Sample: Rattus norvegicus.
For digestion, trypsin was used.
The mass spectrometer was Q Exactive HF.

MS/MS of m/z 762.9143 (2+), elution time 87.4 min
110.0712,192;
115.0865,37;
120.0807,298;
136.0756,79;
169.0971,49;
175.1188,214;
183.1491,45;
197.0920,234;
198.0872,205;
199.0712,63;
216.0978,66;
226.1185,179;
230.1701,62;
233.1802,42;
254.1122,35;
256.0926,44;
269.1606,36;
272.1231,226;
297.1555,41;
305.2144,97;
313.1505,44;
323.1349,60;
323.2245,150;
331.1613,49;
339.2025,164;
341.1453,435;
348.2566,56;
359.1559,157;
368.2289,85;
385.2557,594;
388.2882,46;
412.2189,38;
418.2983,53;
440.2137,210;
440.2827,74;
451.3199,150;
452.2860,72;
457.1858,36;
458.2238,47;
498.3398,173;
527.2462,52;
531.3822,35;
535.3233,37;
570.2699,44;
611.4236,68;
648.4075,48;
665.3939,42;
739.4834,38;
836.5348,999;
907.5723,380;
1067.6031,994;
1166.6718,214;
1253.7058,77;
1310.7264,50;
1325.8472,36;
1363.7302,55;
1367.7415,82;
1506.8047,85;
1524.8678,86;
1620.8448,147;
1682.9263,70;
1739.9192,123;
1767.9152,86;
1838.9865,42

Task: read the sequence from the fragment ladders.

The precursor sits at m/z 762.9143 with charge 2+, so the neutral mass is 1523.814 Da.

y fragments, read from the C-terminus, starting with one water and one proton (19.018):
y1 175.1188: +156.1010 = R
y3 385.2557: +210.1369 = possibly L/I + P
y4 498.3398: +113.0841 = L/I
y5 611.4236: +113.0838 = L/I
y6 739.4834: +128.0598 = Q
y7 836.5348: +97.0514 = P
y8 907.5723: +71.0375 = A
y9 1067.6031: +160.0308 = C(+57.02)
y10 1166.6718: +99.0687 = V
y11 1253.7058: +87.0340 = S
y12 1310.7264: +57.0206 = G
End of the y ladder to MH+: 214.09 = possibly D + V

The b ladder begins at 1.007 (a proton) and is read from the N-terminus:
b? 272.1231: +271.1158 = possibly D + R
b? 359.1559: +87.0328 = S
b? 458.2238: +99.0679 = V

Sequence with mass gaps: [gap 214.09]GSVC(+57.02)APQLL[gap 210.1369]R. Any L could be I.

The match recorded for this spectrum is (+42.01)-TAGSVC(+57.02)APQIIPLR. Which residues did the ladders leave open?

214.09 Da is (+42.01)-TA, whose residues add up to 214.095.
210.1369 Da is PL, whose residues add up to 210.137.
Total: 1523.813 Da calculated, 1523.814 Da from the precursor.

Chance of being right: 99%
Interpreted peaks:
y1 175.1188
y3 385.2557
y4 498.3398
y5 611.4236
y6 739.4834
y7 836.5348
y8 907.5723
y9 1067.6031
y10 1166.6718
y11 1253.7058
y12 1310.7264
b3 272.1231
b4 359.1559
b5 458.2238
y3-NH3 368.2289
b2-H2O 197.0920
b3-H2O 254.1122
b4-H2O 341.1453
b5-H2O 440.2137
a4 331.1613
int AP 169.0971
int AGS-H2O 198.0872
int AGS 216.0978
int PQ 226.1185
int APQ 297.1555
int PQI 339.2025
int PQII 452.2860
int C(+57.02)APQ 457.1858